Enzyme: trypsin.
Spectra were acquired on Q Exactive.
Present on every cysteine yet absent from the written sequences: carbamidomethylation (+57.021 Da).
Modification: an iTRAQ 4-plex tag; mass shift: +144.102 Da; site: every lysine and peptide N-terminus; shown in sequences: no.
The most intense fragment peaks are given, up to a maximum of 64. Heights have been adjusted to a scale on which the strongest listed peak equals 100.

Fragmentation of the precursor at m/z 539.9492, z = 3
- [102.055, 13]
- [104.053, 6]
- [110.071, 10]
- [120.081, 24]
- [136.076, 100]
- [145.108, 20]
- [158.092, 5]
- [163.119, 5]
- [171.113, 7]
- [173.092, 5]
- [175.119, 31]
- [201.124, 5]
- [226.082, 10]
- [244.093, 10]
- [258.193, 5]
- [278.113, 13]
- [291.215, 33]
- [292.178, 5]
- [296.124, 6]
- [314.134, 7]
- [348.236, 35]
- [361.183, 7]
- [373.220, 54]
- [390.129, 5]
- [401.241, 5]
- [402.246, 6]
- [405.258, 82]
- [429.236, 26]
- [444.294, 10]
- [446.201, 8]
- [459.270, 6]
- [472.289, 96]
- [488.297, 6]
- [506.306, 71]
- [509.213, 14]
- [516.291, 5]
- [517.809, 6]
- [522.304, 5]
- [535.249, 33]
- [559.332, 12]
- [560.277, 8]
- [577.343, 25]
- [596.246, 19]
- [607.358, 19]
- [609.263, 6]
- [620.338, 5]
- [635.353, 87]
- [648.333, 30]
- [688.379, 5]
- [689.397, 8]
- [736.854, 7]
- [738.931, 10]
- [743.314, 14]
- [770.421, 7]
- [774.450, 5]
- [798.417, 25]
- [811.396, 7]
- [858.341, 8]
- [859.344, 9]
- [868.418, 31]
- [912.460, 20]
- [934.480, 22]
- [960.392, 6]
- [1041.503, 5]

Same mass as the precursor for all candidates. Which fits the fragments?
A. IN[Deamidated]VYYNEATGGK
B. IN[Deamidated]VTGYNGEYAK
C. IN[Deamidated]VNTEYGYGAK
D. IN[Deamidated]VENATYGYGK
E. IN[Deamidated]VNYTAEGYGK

Candidate A: IN[Deamidated]VYYNEATGGK. Number of matched b and y ions: 12 for A, 4 for B, 4 for C, 5 for D and 5 for E.

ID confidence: 99%
Fragment assignments: 102.06 = imm. E, 136.08 = imm. Y, 145.11 = whole tag, 173.09 = AT internal, 226.08 = NE-H2O internal, 244.09 = NE internal, 258.19 = b1, 278.11 = YN internal, 291.22 = y1, 348.24 = y2, 373.22 = b2, 405.26 = y3, 444.29 = a3, 472.29 = b3, 488.30 = y4-H2O, 506.31 = y4, 559.33 = y5-H2O, 577.34 = y5, 607.36 = a4, 635.35 = b4, 688.38 = y6-H2O, 770.42 = a5, 798.42 = b5, 912.46 = b6, 1041.50 = b7